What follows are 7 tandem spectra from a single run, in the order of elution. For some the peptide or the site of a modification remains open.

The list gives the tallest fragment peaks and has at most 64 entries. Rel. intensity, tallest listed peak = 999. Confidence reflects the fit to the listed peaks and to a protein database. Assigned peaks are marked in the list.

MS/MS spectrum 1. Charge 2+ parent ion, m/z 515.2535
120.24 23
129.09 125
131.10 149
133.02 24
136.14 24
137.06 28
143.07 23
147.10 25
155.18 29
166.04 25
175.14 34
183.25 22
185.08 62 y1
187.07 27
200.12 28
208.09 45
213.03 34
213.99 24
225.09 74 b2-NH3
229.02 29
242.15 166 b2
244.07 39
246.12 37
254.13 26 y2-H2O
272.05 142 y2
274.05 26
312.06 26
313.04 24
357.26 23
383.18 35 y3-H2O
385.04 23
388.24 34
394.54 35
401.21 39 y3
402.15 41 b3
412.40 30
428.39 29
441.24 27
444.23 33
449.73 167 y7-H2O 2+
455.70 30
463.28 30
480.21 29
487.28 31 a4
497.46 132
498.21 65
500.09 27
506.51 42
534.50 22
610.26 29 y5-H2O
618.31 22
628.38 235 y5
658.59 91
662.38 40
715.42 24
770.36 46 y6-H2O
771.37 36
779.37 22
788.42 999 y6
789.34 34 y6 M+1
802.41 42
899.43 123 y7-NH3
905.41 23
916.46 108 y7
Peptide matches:
1) LQC(+57.02)LNESR(+10.01) - high
Modifications: carbamidomethylation on C3 and a heavy SILAC label on R8
Share of listed intensity explained: 57%
From protein: PITH domain-containing protein 1 (PITHD1, Q9GZP4)

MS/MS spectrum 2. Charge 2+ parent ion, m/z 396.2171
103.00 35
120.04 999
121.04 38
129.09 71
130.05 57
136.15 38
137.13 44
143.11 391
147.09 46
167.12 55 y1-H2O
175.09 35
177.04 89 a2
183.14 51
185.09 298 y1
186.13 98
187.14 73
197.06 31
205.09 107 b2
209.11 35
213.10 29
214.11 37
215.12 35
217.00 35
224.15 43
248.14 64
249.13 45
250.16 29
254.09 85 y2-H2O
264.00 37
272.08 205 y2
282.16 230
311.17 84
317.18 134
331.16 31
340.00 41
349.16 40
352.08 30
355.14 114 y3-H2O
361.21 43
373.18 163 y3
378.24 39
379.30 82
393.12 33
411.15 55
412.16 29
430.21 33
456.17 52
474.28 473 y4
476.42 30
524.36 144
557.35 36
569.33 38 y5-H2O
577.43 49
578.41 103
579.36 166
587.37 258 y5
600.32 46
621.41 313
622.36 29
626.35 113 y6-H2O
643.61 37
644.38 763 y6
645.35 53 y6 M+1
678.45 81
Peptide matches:
1) FGLTTSR(+10.01) - high
Modifications: a heavy SILAC label on R7
Share of listed intensity explained: 39%
From protein: DNA replication licensing factor MCM5 (MCM5, P33992)

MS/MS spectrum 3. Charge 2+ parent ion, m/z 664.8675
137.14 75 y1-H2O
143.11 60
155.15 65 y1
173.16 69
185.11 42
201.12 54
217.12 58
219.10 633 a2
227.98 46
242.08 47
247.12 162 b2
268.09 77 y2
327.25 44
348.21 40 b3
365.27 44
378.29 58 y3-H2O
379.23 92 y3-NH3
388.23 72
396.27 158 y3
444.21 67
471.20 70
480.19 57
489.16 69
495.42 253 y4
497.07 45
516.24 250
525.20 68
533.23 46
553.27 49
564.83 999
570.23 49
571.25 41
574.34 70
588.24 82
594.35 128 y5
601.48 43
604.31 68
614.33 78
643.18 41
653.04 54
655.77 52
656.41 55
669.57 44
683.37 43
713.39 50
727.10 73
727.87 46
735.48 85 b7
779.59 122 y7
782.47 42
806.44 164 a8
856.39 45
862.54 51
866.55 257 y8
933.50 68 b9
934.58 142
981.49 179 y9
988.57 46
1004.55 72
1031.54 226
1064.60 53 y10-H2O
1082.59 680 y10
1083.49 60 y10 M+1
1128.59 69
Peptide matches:
1) FVTDSNAVVQLK(+8.01) - high
Modifications: a heavy SILAC label on K12
Share of listed intensity explained: 47%
From protein: Cytoskeleton-associated protein 5 (CKAP5, Q14008)

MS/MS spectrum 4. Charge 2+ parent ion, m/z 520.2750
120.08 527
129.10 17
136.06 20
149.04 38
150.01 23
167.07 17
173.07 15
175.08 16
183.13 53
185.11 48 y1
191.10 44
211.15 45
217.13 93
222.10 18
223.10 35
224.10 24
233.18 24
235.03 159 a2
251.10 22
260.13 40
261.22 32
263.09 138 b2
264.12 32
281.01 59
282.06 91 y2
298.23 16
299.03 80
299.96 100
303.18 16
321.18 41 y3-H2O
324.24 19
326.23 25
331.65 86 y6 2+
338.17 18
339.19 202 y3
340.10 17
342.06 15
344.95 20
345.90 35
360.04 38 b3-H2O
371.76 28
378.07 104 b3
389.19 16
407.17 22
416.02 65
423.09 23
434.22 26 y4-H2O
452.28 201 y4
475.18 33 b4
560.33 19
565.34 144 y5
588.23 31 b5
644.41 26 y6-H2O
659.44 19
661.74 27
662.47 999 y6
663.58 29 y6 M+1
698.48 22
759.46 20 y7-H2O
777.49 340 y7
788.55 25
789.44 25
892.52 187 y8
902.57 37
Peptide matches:
1) FDDPLLGPR(+10.01) - high
Modifications: a heavy SILAC label on R9
Share of listed intensity explained: 61%
From protein: Leucine--tRNA ligase, cytoplasmic (LARS1, Q9P2J5)

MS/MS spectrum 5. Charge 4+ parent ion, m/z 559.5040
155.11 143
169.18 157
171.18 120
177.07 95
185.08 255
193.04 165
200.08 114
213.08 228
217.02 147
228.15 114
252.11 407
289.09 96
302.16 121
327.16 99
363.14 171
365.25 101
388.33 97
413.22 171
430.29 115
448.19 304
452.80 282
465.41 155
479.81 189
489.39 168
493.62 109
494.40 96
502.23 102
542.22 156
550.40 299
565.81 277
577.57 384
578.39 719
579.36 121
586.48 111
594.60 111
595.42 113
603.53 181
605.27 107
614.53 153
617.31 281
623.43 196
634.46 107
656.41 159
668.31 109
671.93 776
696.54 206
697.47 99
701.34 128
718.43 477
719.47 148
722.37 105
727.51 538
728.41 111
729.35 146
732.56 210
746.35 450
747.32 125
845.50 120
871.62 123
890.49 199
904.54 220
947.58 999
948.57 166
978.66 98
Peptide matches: unidentified

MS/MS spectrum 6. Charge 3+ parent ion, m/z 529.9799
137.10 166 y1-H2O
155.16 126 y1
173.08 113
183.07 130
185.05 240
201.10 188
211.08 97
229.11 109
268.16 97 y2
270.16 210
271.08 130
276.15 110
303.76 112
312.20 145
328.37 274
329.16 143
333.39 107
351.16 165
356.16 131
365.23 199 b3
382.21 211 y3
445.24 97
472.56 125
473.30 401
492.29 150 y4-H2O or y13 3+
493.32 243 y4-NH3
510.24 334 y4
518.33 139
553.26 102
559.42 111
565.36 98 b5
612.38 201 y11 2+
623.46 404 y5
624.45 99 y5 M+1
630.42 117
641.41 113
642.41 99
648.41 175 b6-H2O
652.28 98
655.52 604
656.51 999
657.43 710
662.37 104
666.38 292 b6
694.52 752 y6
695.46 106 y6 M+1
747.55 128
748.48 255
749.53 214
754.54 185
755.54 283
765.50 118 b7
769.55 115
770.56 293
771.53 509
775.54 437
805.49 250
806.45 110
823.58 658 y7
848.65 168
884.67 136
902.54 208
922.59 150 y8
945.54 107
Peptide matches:
1) IK(+8.01)DLSTVEALQNLK(+8.01) - high
Modifications: a heavy SILAC label on K2 and a heavy SILAC label on K14
Share of listed intensity explained: 32%
From protein: Acidic leucine-rich nuclear phosphoprotein 32 family member E (ANP32E, Q9BTT0)

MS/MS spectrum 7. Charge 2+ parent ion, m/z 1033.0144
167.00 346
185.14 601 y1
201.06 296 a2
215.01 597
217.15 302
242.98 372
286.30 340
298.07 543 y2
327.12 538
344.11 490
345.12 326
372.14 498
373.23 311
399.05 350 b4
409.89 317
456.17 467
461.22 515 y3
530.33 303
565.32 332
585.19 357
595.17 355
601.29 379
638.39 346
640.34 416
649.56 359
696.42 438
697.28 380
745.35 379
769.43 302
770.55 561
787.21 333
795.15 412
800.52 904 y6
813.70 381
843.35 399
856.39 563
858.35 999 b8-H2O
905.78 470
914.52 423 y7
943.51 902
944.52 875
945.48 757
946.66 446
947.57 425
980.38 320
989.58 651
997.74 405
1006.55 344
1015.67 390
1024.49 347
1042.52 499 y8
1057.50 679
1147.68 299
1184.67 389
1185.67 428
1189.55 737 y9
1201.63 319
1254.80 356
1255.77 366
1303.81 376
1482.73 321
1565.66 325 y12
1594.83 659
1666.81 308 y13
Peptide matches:
1) LDVATDNFFQNPELYIR(+10.01) - high
Modifications: a heavy SILAC label on R17
Share of listed intensity explained: 22%
From protein: DCN1-like protein 1 (DCUN1D1, Q96GG9)

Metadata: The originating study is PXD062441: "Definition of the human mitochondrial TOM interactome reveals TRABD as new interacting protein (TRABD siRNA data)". Biological source: Homo sapiens. The sample: strain: HEK293 Flp-In T-REx; material: whole cell lysate; medium: SILAC DMEM high glucose with 10% dialyzed FBS; time: 72 h after siRNA transfection; silac mix: TRABD siRNA versus non-targeting siRNA. The peptides result from digestion with trypsin. Spectra were recorded on Orbitrap Ascend using HCD fragmentation. Fragments were measured at unit resolution, so match them within 0.5 m/z.